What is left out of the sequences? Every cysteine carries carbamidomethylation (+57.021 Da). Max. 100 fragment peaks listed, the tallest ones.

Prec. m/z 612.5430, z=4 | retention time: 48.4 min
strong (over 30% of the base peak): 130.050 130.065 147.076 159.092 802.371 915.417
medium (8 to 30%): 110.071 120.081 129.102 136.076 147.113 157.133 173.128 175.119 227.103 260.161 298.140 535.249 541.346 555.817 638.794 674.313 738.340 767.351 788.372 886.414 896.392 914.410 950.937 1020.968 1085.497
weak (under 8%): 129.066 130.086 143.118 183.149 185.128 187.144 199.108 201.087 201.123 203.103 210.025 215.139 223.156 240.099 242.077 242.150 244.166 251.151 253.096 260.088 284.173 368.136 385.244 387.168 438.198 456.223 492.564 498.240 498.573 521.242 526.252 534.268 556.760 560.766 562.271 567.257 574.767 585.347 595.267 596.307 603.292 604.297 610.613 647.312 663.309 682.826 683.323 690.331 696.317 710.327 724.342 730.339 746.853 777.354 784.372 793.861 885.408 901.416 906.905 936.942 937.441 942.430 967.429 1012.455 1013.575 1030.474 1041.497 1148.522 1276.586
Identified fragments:
mz,ion
147.076,y1
260.161,y2
534.268,b4
663.309,b5
777.354,b6
914.410,b7
1148.522,b9
574.767,b9(2+)
1276.586,b10
638.794,b10(2+)
674.313,b11(2+)
738.340,b12(2+)
492.564,b12(3+)
802.371,b13(2+)
535.249,b13(3+)
915.417,b15(2+)
610.613,b15(3+)
950.937,b16(2+)
696.317,b17(3+)
129.066,y1-H2O
130.050,y1-NH3
242.150,y2-H2O
730.339,y6-NH3
710.327,y12-NH3(2+)
896.392,b7-H2O
793.861,b13-NH3(2+)
906.905,b15-NH3(2+)
942.430,b16-NH3(2+)
1085.497,b18-H2O(2+)
886.414,a7
187.144,int TI-CO
199.108,int PE-CO
201.087,int EA
215.139,int TI
227.103,int PE
298.140,int PEA
387.168,int EAW
456.223,int QAQQ
562.271,int PHQAQ
690.331,int PHQAQQ
110.071,imm(H)
136.076,imm(Y)
159.092,imm(W)
Top hit: VYRDENHPHQAQQPEAWTIQ
Match probability: 99%
Chemical formula: C107H155N33O34
Theoretical neutral mass: 2446.1414 Da
Precursor error: +0.6 ppm
Explained intensity: 59%
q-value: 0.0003
Neutral mass: 2446.143 Da
Order not fixed by the main ion series: V1-D4, P8-H9, P14-E15

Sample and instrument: Digest: trypsin. The peptide ions were fragmented by HCD; the mass spectrometer was Orbitrap Exploris 480.